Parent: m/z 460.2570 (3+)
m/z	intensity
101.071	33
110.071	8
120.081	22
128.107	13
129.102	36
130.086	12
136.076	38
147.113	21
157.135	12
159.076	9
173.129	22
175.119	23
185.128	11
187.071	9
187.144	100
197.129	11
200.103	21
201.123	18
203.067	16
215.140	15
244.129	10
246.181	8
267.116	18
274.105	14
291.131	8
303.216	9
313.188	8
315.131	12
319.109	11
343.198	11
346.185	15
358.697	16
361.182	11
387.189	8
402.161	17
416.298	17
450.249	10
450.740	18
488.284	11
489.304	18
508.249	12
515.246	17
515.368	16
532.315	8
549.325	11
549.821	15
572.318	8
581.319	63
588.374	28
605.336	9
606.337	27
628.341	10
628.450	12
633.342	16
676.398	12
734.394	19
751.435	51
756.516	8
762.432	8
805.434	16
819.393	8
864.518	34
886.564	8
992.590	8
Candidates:
- LSDAQIYVDKVK 99%
Formula: C62H103N15O20; Error: -0.9 ppm; Matched intensity: 47%; Bonds covered: 10 of 11; Protein match: Interferon-induced protein with tetratricopeptide repeats 3 (IFIT3, O14879); Protein positions: 110-121; Residues the ladder does not order: D9-K10
Ions assigned: 581.32 is y_10-NH3^2, 751.44 is y_6, 136.08 is Imm-Y, 129.10 is y_1-H2O, 864.52 is y_7, 101.07 is Imm-Q, 588.37 is y_5, 173.13 is a_2, 147.11 is y_1, 201.12 is b_2, 489.30 is y_4, 515.25 is b_5, 402.16 is int(SDAQ), 633.34 is y_11^2, 274.11 is int(SDA), 315.13 is int(DAQ), 130.09 is y_1-NH3, 488.28 is y_8-NH3^2, 343.20 is int(VDK), 628.34 is b_6, 313.19 is int(AQI), 532.32 is y_9^2, 246.18 is y_2, 387.19 is b_4, 992.59 is y_8

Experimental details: Taxon: Homo sapiens. enzyme=trypsin. Fragmentation mode: HCD.